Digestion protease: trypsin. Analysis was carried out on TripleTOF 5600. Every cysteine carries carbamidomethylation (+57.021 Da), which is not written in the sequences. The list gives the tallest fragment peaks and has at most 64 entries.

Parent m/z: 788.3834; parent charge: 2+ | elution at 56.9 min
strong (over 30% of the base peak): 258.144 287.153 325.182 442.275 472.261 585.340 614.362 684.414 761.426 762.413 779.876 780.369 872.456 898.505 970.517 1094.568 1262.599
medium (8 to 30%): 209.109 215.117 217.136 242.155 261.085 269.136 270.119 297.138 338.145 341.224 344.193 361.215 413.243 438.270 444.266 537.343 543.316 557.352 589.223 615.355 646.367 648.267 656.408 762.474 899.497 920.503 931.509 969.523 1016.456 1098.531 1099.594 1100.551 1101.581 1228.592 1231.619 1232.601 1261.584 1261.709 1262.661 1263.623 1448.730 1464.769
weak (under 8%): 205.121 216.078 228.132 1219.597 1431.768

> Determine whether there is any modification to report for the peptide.
The answer is no.

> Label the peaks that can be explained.
215.117 = y2-NH3 | 287.153 = a2 | 297.138 = b2-H2O | 442.275 = y4 | 543.316 = y5 | 614.362 = y6 | 761.426 = y7 | 779.876 = precursor-NH3^2 | 969.523 = y9

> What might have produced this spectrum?
#1 QWYEAHFATPLGR (0.98)

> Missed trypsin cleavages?
It has none.